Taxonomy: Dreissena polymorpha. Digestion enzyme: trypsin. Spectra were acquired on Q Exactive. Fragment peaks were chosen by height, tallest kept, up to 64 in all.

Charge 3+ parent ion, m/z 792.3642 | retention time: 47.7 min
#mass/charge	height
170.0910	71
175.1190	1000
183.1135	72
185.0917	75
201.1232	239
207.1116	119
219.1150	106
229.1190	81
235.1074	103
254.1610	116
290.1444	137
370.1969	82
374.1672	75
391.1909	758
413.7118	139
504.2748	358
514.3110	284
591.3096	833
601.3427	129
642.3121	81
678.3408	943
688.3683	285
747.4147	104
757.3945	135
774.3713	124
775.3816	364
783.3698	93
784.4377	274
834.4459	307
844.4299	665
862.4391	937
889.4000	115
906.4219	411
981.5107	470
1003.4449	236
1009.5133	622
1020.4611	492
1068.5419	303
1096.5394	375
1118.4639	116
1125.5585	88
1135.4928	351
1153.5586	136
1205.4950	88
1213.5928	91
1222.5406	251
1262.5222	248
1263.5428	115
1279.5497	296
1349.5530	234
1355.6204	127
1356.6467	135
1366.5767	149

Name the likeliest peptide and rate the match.
RPFLSSSSFSGSDNNNSSLTDR (0.99)

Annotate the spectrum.
175.1190 y1; 290.1444 y2; 391.1909 y3; 504.2748 y4; 591.3096 y5; 678.3408 y6; 906.4219 y8; 1020.4611 y9; 1135.4928 y10; 1222.5406 y11; 1279.5497 y12; 1366.5767 y13; 254.1610 b2; 514.3110 b4; 601.3427 b5; 688.3683 b6; 862.4391 b8; 1009.5133 b9; 1096.5394 b10; 1153.5586 b11; 1355.6204 b13; 374.1672 y3-NH3; 774.3713 y7-H2O; 889.4000 y8-NH3; 1003.4449 y9-NH3; 1118.4639 y10-NH3; 1205.4950 y11-NH3; 1262.5222 y12-NH3; 1349.5530 y13-NH3; 757.3945 b7-H2O; 844.4299 b8-H2O; 834.4459 a8; 981.5107 a9; 1068.5419 a10; 1125.5585 a11; 183.1135 int. LS-H2O; 201.1232 int. LS; 207.1116 int. SF-CO; 235.1074 int. SF

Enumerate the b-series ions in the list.
b2, b4, b5, b6, b8, b9, b10, b11 and b13.

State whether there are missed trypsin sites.
None present.